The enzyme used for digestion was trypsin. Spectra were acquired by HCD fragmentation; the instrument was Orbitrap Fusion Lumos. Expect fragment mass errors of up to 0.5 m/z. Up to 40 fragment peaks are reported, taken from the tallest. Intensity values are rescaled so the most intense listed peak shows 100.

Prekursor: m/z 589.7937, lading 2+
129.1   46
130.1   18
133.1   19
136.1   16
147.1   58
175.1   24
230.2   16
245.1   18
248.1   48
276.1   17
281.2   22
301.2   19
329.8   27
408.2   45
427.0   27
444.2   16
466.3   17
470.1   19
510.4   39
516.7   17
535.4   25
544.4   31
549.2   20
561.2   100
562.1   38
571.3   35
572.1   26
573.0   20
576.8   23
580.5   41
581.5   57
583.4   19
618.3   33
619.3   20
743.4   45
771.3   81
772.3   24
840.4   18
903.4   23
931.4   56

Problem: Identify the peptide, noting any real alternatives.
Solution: {"RFPC(cam)PLC(cam)TK": "99%"}

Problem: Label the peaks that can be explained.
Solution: y1+ = 147.1 | y2+ = 248.1 | y3+ = 408.2 | y5+ = 618.3 | b4+ = 561.2 | b4++ = 281.2 | b5++ = 329.8 | b6+ = 771.3 | b7+ = 931.4 | b7++ = 466.3 | b8++ = 516.7 | y2-H2O+ = 230.2 | a1+ = 129.1 | a2+ = 276.1 | a7+ = 903.4 | p-H2O++ = 580.5 | b4+ isotope = 562.1 | b6+ isotope = 772.3

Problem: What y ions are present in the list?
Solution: y1, y2, y3 and y5.